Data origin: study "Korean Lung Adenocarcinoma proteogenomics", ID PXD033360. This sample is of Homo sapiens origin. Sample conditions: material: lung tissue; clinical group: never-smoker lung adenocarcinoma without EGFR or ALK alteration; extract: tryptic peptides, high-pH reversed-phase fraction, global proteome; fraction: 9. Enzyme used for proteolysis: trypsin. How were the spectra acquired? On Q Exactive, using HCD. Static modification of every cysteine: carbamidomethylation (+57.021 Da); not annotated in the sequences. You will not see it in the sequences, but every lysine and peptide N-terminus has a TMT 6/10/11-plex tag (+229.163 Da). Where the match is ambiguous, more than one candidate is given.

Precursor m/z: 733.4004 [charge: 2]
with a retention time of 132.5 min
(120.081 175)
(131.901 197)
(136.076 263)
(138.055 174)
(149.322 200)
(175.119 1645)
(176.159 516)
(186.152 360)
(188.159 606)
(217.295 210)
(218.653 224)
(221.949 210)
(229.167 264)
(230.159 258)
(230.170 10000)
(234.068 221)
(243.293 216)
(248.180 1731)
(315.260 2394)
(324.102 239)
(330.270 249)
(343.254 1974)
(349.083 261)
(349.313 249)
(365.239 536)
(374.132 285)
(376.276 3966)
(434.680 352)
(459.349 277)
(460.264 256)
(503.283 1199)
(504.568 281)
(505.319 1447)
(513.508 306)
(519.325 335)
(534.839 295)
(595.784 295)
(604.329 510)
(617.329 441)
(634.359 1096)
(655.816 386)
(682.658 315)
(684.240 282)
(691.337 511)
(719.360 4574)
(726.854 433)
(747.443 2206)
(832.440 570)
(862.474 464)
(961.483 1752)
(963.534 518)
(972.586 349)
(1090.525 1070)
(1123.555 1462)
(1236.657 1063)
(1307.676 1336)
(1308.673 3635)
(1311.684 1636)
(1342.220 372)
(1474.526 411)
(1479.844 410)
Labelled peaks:
y1 +K 376.276
y2 +E 505.319
y3 +E 634.359
y4 +L 747.443
y5 +D 862.474
y6 +T 963.534
y7 +C 1123.555
b1 +L 343.254
b2 +C 503.283
b3 +T 604.329
b4 +D 719.360
b5 +L 832.440
b6 +E 961.483
b7 +E 1090.525
y3-17 617.329
a1 315.260
whole tag 230.170
First choice: LCTDLEEK (firm, 99%)
PTMs: only the fixed ones
Error: -2.5 ppm
Share of listed intensity explained: 61%
Bonds covered: 7 of 7
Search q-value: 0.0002
Protein match: Thyroid receptor-interacting protein 11 (TRIP11, Q15643)
Position in protein: 74-81
Precursor neutral mass: 1464.786 Da
Order not shown by the fragments: none